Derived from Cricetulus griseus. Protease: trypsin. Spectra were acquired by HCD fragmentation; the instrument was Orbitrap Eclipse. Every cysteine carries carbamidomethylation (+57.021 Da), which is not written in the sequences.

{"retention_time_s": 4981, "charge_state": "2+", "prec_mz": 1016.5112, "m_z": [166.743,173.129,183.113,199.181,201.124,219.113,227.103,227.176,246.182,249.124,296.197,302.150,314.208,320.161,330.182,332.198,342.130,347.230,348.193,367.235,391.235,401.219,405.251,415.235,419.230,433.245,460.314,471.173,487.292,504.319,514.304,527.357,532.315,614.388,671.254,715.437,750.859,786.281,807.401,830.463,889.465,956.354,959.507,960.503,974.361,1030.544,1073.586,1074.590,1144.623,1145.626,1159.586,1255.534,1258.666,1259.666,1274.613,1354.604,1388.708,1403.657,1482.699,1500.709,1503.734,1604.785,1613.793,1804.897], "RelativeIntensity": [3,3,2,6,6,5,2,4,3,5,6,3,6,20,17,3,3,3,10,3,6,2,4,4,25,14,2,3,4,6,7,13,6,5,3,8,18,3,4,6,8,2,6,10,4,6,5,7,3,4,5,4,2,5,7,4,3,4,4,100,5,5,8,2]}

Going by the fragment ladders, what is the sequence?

The precursor appears at m/z 1016.5112 with charge 2+; its neutral mass is 2031.008 Da.

Beginning at water plus a proton (19.018), read the y ions from the C-terminus:
y2 246.182: +227.164 = perhaps K + V (order unknown)
y 527.357: +281.175 = unidentified residues
y 614.388: +87.031 = S
y 715.437: +101.049 = T
y 830.463: +115.026 = D
y 959.507: +129.044 = E
y 1030.544: +71.037 = A
y 1159.586: +129.042 = E
y 1274.613: +115.027 = D
y 1403.657: +129.044 = E
y 1500.709: +97.052 = P
y 1613.793: +113.084 = L/I
From the final y ion to the whole peptide (MH+): 418.22 = unidentified residues

b series, read from the N-terminus, beginning at a proton (1.007):
b2 201.124: +200.117 = perhaps L/I + S, or T + V (order unknown)
b3 348.193: +147.069 = F
b4 419.230: +71.037 = A
b5 532.315: +113.085 = L/I

These singly charged ions give only part of the sequence: <gap 200.117>FALPEDEAEDTS<gap 281.175><gap 227.164>. Each L may be isoleucine.

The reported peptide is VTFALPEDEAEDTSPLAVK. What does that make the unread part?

200.117 = VT (calculated 200.116)
281.175 = PLA (calculated 281.174)
227.164 = VK (calculated 227.163)
Total: 2031.005 Da calculated, 2031.008 Da from the precursor.

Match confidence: very high
Assignments: 173.129 = a2 | 183.113 = b2-H2O | 201.124 = b2 | 219.113 = FA internal | 227.103 = PE internal | 246.182 = y2 | 249.124 = TF internal | 302.150 = TFA-H2O internal | 320.161 = TFA internal | 330.182 = b3-H2O | 332.198 = FAL internal | 342.130 = PED internal | 348.193 = b3 | 391.235 = a4 | 401.219 = b4-H2O | 419.230 = b4 | 433.245 = TFAL internal | 471.173 = PEDE internal | 504.319 = a5 | 514.304 = b5-H2O | 527.357 = y5 | 532.315 = b5 | 614.388 = y6 | 671.254 = PEDEAE internal | 715.437 = y7 | 750.859 = y14 2+ | 807.401 = y15 2+ | 830.463 = y8 | 959.507 = y9 | 1030.544 = y10 | 1159.586 = y11 | 1274.613 = y12 | 1403.657 = y13 | 1482.699 = y14-H2O | 1500.709 = y14 | 1613.793 = y15
Probable co-eluting peptide: LISLTDENALAGNEELTVK (2+, m/z 1015.54): 227.176 = b2 | 314.208 = b3 | 347.230 = y3 | 460.314 = y4 | 889.465 = y8 | 960.503 = y9 | 1073.586 = y10 | 1144.623 = y11 | 1258.666 = y12